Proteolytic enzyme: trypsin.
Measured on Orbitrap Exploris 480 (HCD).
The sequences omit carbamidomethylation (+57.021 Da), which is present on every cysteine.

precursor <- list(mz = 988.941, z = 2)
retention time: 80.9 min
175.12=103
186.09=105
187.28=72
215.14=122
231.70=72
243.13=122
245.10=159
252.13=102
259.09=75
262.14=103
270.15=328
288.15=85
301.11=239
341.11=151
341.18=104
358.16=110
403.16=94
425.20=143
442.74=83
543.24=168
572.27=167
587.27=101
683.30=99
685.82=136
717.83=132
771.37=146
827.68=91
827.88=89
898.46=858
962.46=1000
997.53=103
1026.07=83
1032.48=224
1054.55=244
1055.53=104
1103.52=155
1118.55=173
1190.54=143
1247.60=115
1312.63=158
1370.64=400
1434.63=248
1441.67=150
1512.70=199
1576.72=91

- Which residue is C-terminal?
  It is lysine (K).

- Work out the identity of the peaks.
  262.14: y2 +DK, 425.20: y3 +Y, 572.27: y4 +F, 771.37: y6 +AQ, 1032.48: y9 +GGF, 1103.52: y10 +A, 1190.54: y11 +S, 1434.63: y13 +PM(ox), 717.83: y13++, 243.13: b2 +LE, 358.16: b3 +D, 543.24: b5 +NA, 683.30: y5-NH3, 587.27: y11-NH3++, 1370.64: y13-CH4SO, 685.82: y13-CH4SO++, 1441.67: y14-CH4SO, 215.14: a2, 186.09: internal AGG, 301.11: internal DNA, 403.16: internal APM(ox)S

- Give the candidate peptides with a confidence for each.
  {"LEDNAPM(ox)SAGGFAQFYDK": "99%"}
Probable co-eluting peptide: LSSIAEEEGVPEATEM(ox)IR [z=2] - 175.12: y1, 288.15: b3, 962.46: y8, 1118.55: y10, 1576.72: y14